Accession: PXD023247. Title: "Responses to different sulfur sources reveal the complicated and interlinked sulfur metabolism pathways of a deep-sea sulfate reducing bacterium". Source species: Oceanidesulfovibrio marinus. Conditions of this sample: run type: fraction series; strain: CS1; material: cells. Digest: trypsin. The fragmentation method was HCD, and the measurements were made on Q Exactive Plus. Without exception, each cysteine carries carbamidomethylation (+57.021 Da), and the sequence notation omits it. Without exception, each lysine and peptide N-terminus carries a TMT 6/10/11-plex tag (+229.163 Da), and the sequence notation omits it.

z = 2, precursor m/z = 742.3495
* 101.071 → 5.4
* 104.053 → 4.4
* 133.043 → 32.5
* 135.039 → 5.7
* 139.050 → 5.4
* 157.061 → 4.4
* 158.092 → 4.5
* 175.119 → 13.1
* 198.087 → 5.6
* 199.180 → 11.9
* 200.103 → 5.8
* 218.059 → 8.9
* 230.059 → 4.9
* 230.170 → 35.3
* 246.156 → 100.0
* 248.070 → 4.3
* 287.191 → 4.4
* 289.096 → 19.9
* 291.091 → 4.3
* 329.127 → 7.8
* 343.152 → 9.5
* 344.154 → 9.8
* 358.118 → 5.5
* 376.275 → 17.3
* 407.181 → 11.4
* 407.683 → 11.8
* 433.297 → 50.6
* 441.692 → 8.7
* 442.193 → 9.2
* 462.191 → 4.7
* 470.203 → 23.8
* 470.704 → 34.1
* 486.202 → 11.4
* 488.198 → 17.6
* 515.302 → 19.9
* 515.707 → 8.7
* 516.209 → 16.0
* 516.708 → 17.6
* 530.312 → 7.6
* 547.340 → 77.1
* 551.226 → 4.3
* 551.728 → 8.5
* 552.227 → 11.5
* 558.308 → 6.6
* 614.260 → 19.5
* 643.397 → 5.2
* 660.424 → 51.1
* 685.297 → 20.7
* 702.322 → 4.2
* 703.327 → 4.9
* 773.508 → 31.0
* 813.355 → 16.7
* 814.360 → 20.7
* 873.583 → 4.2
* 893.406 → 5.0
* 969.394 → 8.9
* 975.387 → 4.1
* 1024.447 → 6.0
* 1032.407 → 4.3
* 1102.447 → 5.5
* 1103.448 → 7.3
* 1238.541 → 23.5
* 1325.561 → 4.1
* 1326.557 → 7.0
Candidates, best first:
#1 GLDMSCMVDAR | 0.99
Calculated monoisotopic mass: 1482.6832 Da | Error: +0.8 ppm
Identified fragments:
* 104.05 = imm M
* 133.04 = imm C(cam)
* 158.09 = y1-NH3
* 175.12 = y1
* 230.17 = cleaved tag
* 246.16 = y2
* 287.19 = b1
* 344.15 = y3-NH3
* 515.30 = b3
* 893.41 = b6
* 969.39 = y8
* 1024.45 = b7
* 1238.54 = b9